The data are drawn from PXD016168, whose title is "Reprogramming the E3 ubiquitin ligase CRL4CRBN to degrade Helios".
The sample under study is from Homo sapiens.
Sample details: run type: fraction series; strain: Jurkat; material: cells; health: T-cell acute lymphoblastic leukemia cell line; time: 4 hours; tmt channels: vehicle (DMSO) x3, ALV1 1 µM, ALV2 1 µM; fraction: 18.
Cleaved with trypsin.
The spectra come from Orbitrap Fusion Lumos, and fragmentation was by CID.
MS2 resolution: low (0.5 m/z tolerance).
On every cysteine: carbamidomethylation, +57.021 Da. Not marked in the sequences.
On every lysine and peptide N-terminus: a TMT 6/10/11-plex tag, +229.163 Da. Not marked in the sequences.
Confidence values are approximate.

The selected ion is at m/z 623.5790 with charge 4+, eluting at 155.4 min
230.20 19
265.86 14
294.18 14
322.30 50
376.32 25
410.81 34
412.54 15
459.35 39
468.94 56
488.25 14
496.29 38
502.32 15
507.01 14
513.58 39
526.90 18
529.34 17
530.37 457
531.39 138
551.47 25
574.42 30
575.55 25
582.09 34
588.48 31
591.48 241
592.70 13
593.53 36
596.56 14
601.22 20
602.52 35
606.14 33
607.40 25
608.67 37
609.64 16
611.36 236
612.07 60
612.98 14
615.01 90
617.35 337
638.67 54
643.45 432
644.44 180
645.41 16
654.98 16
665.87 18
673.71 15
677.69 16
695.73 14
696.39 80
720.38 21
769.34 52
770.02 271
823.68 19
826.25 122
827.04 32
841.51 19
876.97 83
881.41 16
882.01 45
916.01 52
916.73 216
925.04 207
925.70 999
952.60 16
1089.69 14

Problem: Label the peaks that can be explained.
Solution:
* 496.29 = y(4)
* 582.09 = y(10) 2+
* 638.67 = y(11) 2+ +L
* 769.34 = y(13) 2+ +FD
* 826.25 = y(14) 2+ +I
* 925.04 = y(16) 2+ +PT
* 617.35 = y(16) 3+
* 459.35 = b(2) +DN
* 530.37 = b(3) +A
* 643.45 = b(4) +I
* 916.01 = y(16)-H2O 2+
* 531.39 = b(3) isotope
* 644.44 = b(4) isotope

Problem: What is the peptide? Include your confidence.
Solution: {"DNAIPTIFDLTSHLNNPHSR": "99%"}

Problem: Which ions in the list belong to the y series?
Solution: y4, y10, y11, y13, y14 and y16.

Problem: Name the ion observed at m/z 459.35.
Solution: m/z 459.35 is assigned as b(2), that is, the first 2 residues (DN), charge 1+.

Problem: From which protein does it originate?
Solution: 52 kDa repressor of the inhibitor of the protein kinase (THAP12, O43422), residues 79 to 98.